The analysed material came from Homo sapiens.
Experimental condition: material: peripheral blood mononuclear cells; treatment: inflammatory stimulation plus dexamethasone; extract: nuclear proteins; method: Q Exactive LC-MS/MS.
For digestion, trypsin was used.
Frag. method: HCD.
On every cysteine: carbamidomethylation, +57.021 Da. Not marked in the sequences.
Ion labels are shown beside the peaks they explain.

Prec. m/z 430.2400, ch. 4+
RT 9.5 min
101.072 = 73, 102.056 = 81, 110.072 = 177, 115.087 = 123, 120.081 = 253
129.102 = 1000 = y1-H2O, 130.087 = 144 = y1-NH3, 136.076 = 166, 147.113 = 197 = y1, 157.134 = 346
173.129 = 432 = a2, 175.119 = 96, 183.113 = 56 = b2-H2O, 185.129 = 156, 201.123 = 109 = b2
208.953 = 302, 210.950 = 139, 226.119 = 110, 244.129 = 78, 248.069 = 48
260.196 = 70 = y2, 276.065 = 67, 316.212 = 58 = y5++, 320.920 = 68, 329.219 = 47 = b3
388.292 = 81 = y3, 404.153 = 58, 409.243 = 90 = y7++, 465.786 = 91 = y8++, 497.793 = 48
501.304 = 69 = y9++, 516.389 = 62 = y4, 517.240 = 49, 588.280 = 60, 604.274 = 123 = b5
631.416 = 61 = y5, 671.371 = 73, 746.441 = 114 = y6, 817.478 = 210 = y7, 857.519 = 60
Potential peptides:
  TVKN[Deamidated]CLALADDKKLK	strong
Mods: deamidation on N4 | Molecular formula: C74H132N20O24S | Error: -7.9 ppm | Matched intensity: 53% | Source protein: Core histone macro-H2A.1 (MACROH2A1, O75367) | Position in protein: 290-304 | Species: Homo sapiens